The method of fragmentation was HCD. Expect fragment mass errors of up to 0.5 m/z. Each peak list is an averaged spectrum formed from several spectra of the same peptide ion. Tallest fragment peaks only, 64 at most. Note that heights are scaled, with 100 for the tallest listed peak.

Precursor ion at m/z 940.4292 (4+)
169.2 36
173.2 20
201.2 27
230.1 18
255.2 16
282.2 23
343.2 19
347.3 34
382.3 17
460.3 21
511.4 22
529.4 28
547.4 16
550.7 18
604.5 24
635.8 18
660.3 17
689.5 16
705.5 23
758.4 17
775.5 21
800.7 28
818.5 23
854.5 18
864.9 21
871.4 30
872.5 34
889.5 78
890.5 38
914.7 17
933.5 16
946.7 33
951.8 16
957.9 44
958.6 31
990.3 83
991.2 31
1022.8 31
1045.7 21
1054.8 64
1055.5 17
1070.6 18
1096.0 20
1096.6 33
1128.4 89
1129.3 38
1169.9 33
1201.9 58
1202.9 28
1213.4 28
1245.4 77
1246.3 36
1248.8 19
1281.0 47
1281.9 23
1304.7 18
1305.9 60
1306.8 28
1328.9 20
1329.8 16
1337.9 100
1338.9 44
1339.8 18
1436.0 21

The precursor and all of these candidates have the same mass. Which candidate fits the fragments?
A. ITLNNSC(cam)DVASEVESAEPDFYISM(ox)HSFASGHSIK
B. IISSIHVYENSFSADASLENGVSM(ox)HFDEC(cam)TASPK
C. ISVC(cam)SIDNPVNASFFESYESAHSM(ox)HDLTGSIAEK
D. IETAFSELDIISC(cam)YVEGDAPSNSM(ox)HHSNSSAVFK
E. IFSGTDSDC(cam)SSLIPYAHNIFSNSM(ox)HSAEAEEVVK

Option C.

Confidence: very strong, 99%
Matched peaks: 173.2 is a2 | 201.2 is b2 | 282.2 is b3-H2O | 347.3 is y3 | 460.3 is y4 or b4 | 529.4 is y5-H2O or b5-H2O | 547.4 is y5 or b5 | 604.5 is y6 | 635.8 is b12++ | 660.3 is b6 | 705.5 is y7 | 775.5 is b7 | 818.5 is y8 | 864.9 is y16++ | 871.4 is b8-H2O | 889.5 is b8 | 890.5 is b8 M+1 | 933.5 is y9 | 946.7 is y17++ | 957.9 is y26+++ | 990.3 is y18++ | 1054.8 is y19++ | 1070.6 is y10 | 1128.4 is y20++ | 1201.9 is y21++ | 1245.4 is y22++ | 1281.0 is y23++ | 1304.7 is y12 | 1337.9 is y24++ | 1436.0 is y26++